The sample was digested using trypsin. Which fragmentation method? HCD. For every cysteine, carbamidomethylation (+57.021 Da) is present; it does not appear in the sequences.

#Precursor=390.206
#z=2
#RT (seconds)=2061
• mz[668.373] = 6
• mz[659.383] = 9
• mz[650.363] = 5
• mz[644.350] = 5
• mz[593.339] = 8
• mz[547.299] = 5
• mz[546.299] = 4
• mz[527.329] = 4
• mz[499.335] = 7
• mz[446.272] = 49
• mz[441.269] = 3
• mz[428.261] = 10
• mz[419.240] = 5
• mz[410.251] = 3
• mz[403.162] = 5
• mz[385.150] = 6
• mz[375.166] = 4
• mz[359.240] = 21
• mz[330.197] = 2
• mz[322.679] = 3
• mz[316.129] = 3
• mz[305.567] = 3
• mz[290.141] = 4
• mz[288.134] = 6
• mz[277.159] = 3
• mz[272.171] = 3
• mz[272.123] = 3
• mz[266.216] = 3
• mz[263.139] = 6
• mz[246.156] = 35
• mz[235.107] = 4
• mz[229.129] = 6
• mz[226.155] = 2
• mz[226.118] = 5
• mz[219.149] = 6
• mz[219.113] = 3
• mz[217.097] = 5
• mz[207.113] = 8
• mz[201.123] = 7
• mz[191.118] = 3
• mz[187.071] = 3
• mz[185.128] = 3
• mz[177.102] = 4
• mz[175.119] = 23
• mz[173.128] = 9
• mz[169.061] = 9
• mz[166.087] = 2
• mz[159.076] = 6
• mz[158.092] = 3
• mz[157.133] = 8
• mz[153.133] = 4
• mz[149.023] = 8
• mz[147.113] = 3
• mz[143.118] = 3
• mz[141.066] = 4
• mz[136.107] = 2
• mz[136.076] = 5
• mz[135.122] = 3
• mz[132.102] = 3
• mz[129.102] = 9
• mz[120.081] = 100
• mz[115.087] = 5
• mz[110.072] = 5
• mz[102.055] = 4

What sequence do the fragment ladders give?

The precursor sits at m/z 390.206 with charge 2+, so the neutral mass is 778.397 Da.

From the C-terminus, the y series, with water plus one proton (19.018) as its origin:
y1 175.119: +156.101 = R
y2 246.156: +71.037 = A
y3 359.240: +113.084 = L/I
y4 446.272: +87.032 = S
y5 593.339: +147.067 = F
y6 650.363: +57.024 = G
End of the y ladder to MH+: 129.04 = E

We match the spectrum to EGFSLAR, calculated mass 778.397 Da. The steps do not tell L from I, so the letters chosen there are not shown by the ladders.

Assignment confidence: confident
Peaks accounted for: 102.055 is a1; 120.081 is F immonium; 157.133 is internal-LA-CO; 158.092 is y1-NH3; 159.076 is a2; 169.061 is b2-H2O; 173.128 is internal-SL-CO; 175.119 is y1; 185.128 is internal-LA; 187.071 is b2; 201.123 is internal-SL; 207.113 is internal-FS-CO; 217.097 is internal-FS-H2O; 229.129 is y2-NH3; 235.107 is internal-FS; 246.156 is y2; 316.129 is b3-H2O; 359.240 is y3; 403.162 is b4-H2O; 428.261 is y4-H2O; 446.272 is y4; 593.339 is y5; 650.363 is y6
Further peaks fit a co-eluting peptide: RLGTVPQFPR (3+), giving 272.171 is y2; 419.240 is y3; 527.329 is b5; 547.299 is y4; 644.350 is y5